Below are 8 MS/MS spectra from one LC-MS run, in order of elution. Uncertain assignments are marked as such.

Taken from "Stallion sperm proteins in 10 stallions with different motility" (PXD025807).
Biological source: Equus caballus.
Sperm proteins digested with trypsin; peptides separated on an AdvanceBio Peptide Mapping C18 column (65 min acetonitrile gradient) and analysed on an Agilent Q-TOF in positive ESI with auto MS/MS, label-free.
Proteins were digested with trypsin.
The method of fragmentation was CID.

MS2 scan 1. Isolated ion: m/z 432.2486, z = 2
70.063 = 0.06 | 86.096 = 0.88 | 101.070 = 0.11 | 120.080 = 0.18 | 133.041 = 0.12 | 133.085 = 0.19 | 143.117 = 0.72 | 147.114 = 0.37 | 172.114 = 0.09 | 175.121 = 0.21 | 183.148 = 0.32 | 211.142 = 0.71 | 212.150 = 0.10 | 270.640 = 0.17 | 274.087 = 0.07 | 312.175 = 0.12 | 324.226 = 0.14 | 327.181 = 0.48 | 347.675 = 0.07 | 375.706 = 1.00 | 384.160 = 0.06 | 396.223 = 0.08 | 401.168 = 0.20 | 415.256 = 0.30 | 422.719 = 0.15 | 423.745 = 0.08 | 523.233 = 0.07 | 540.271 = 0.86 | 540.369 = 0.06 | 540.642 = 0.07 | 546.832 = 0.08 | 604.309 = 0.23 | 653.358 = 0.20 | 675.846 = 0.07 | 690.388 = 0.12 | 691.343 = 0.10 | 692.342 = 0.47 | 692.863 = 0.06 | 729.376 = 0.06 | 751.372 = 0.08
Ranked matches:
  LPLPMHR: 95%
PTMs: none
Formula: C39H66N12O8S
Taxon: Equus caballus
Measured neutral mass: 862.483 Da
Residues whose order the peaks leave open: P4-M5
Annotation: y1 = 175.121, y2 = 312.175, y4 = 540.271, y4^2 = 270.640, y5 = 653.358, y5^2 = 327.181, y6^2 = 375.706, b2 = 211.142, b3 = 324.226, a2 = 183.148, precursor-17^2 = 423.745, imm. P = 70.063, imm. L/I = 86.096

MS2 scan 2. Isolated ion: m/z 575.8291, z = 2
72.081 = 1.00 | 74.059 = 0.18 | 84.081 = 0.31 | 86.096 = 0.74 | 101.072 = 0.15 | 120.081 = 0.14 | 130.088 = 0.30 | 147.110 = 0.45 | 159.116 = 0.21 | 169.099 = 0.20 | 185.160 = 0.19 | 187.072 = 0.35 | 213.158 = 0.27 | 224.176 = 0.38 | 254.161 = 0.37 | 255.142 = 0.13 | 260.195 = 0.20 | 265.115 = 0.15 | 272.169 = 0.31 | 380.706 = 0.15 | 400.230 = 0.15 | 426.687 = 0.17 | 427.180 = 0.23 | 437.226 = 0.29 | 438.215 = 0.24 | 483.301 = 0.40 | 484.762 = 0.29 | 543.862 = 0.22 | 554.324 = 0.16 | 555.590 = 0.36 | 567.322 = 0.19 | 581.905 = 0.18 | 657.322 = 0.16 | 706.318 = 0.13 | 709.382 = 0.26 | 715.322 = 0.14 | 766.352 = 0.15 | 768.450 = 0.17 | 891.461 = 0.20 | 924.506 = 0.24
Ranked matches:
  RATTVFNTLK: 60%
Measured neutral mass: 1149.644 Da
Annotation: y1 = 147.110, y2 = 260.195, b8 = 891.461, y1-17 = 130.088, b8-18^2 = 437.226, precursor-17^2 = 567.322, imm. V = 72.081, imm. T = 74.059, imm. K-17 = 84.081, imm. L/I = 86.096, imm. F = 120.081

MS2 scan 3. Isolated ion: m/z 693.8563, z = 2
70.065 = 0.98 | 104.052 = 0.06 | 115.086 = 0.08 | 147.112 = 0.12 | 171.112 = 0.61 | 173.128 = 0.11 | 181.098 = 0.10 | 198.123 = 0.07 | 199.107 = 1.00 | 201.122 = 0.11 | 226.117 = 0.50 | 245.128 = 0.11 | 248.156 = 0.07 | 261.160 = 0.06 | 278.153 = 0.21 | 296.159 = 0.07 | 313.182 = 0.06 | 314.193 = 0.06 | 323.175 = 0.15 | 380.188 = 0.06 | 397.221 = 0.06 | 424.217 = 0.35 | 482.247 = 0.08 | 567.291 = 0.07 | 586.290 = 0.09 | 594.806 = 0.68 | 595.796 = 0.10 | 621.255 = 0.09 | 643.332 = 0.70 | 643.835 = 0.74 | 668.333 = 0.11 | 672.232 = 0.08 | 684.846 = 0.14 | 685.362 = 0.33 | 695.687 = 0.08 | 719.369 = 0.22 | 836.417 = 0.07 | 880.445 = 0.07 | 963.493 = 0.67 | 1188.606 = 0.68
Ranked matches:
  TPPQPFPAATMTK: 99%
PTMs: none
Formula: C63H99N15O18S
Measured neutral mass: 1385.698 Da
Residues whose order the peaks leave open: P5-F6, P7-A8, A9-M11
Annotation: y1 = 147.112, y2 = 248.156, y7 = 719.369, y9 = 963.493, y9^2 = 482.247, y11 = 1188.606, y11^2 = 594.806, y12^2 = 643.332, b2 = 199.107, b3 = 296.159, b4 = 424.217, b6 = 668.333, b8 = 836.417, y11-17^2 = 586.290, b2-18 = 181.098, b3-18 = 278.153, a2 = 171.112, precursor-18^2 = 684.846, int(PQ-28) = 198.123, int(PQ) = 226.117, int(PF) = 245.128, int(PPQPF) = 567.291, imm. P = 70.065, imm. M = 104.052, y12^2+i = 643.835

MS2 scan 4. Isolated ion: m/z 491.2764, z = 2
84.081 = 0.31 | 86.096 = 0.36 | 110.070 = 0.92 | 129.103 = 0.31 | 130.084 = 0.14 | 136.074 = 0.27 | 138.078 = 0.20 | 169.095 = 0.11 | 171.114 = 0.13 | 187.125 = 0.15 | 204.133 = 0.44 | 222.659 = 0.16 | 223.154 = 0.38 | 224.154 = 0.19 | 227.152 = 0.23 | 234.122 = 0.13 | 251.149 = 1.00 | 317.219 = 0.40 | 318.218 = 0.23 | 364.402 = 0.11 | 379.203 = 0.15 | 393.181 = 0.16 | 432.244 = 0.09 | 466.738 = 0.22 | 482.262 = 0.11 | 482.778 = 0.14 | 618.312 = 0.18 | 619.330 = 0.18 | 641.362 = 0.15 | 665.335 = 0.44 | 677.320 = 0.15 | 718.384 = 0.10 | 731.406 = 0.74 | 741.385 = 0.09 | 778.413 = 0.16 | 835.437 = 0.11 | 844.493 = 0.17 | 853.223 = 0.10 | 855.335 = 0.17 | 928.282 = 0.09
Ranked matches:
  HLIWDLGK: 99%
PTMs: none
Formula: C47H72N12O11
Measured neutral mass: 980.538 Da
Residues whose order the peaks leave open: none
Annotation: y2 = 204.133, y3 = 317.219, y4 = 432.244, y5 = 618.312, y6 = 731.406, y7 = 844.493, b2 = 251.149, b5 = 665.335, b6 = 778.413, b7 = 835.437, y1-18 = 129.103, y1-17 = 130.084, a2 = 223.154, precursor-18^2 = 482.262, imm. K-17 = 84.081, imm. L/I = 86.096, imm. H = 110.070

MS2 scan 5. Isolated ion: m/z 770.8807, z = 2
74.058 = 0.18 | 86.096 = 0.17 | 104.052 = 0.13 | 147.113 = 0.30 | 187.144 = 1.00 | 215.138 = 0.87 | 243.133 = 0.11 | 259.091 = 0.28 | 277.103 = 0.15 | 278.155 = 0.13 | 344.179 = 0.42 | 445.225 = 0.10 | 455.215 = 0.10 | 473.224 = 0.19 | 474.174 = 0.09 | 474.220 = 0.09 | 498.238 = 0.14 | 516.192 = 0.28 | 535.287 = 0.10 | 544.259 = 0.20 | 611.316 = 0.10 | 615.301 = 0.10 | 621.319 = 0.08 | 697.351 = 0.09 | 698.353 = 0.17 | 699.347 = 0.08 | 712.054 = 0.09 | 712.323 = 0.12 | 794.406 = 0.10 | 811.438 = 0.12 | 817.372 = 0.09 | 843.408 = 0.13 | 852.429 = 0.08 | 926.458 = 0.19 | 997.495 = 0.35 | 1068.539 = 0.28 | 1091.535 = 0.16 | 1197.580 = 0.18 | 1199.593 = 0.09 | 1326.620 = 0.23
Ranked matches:
  TLEEAADISLGYMK: 99%
PTMs: none
Formula: C67H109N15O24S
Taxon: Equus caballus
Measured neutral mass: 1539.747 Da
Residues whose order the peaks leave open: T1-L2, G11-Y12
Annotation: y1 = 147.113, y2 = 278.155, y4 = 498.238, y5 = 611.316, y6 = 698.353, y7 = 811.438, y8 = 926.458, y9 = 997.495, y10 = 1068.539, y11 = 1197.580, y12 = 1326.620, b2 = 215.138, b3 = 344.179, b4 = 473.224, b5 = 544.259, b6 = 615.301, b8 = 843.408, y7-17 = 794.406, b4-18 = 455.215, a2 = 187.144, a4 = 445.225, int(LE) = 243.133, int(EE) = 259.091, imm. L/I = 86.096, imm. M = 104.052

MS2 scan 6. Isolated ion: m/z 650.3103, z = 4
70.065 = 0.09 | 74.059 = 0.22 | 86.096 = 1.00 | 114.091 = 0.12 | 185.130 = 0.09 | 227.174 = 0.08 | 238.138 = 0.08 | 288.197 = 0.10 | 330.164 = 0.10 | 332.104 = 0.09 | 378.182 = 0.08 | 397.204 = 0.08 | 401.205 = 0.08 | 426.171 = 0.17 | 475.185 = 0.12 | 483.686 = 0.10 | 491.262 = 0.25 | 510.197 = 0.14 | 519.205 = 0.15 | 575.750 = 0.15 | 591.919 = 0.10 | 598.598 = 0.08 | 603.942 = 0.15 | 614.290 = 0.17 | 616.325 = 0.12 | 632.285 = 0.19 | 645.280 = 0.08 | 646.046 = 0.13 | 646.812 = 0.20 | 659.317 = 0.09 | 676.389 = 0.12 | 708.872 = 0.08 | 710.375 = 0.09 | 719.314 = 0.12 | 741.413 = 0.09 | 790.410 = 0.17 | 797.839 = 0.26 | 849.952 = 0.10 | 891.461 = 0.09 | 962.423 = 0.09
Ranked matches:
  NHC[+57.0215]HVAC[+57.0215]SALLTDDLTDAIIC[+57.0215]AK: 99%
PTMs: carbamidomethylation on C3, carbamidomethylation on C7 and carbamidomethylation on C21
Formula: C107H176N32O37S3
Taxon: Equus caballus
Measured neutral mass: 2597.212 Da
Residues whose order the peaks leave open: N1-A6, C7-S8, T12-D14, A18-I19, C21-A22
Annotation: y1^2 = 74.059, y3 = 378.182, y4 = 491.262, y7 = 790.410, y8 = 891.461, b6 = 719.314, b8^2 = 483.686, b9^2 = 519.205, b10^2 = 575.750, b11^2 = 632.285, b14^2 = 797.839, b17^2 = 962.423, y12-18^2 = 659.317, b9-18^2 = 510.197, precursor-17^4 = 646.046, int(AL) = 185.130, int(LL) = 227.174, int(LTD) = 330.164, int(LTDA) = 401.205, imm. L/I = 86.096

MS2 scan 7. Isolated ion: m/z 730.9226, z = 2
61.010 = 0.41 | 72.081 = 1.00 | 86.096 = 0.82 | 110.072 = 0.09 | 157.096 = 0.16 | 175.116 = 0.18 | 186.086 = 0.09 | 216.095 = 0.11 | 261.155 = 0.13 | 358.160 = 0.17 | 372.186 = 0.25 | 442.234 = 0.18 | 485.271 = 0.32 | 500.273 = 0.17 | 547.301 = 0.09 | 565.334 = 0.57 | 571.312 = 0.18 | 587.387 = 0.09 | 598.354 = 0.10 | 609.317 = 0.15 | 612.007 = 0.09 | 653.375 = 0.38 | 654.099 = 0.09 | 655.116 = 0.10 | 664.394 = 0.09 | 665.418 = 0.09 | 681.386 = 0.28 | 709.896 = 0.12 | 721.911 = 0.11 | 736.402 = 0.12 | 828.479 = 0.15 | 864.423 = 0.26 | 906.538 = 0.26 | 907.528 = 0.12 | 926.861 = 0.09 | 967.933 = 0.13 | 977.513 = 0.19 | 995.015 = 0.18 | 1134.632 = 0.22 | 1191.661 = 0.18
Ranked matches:
  VGIGDLELVASFLK: 99%
PTMs: none
Formula: C68H113N15O20
Taxon: Equus caballus
Measured neutral mass: 1459.831 Da
Residues whose order the peaks leave open: E7-L8, A10-K14
Annotation: y5 = 565.334, y6 = 664.394, y8 = 906.538, y10 = 1134.632, y11 = 1191.661, y13^2 = 681.386, b2 = 157.096, b5 = 442.234, precursor-18^2 = 721.911, int(DLE) = 358.160, imm. V = 72.081, imm. L/I = 86.096

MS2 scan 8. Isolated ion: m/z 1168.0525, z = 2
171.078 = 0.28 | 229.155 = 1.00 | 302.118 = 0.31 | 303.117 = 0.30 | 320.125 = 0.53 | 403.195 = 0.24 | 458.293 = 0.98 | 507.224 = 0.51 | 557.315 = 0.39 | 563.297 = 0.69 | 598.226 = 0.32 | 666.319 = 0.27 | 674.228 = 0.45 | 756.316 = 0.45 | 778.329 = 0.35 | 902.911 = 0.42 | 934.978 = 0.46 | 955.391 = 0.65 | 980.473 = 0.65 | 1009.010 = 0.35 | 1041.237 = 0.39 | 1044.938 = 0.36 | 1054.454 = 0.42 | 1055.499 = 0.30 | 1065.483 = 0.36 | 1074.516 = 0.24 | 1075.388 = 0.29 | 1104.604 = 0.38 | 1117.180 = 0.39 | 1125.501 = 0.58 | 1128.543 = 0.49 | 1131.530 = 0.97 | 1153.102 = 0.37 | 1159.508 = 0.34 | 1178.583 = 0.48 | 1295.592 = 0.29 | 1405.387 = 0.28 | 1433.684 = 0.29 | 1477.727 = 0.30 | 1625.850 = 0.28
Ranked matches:
  TSMFPFFDIAHYLVSVMAMK: 90%
PTMs: none
Formula: C110H163N23O27S3
Taxon: Equus caballus
Measured neutral mass: 2334.090 Da
Residues whose order the peaks leave open: T1-M3, F4-F7, D8-A10, H11-V14, S15-K20
Annotation: y6 = 666.319, y10 = 1178.583, y13 = 1477.727, b3 = 320.125, b8-18 = 955.391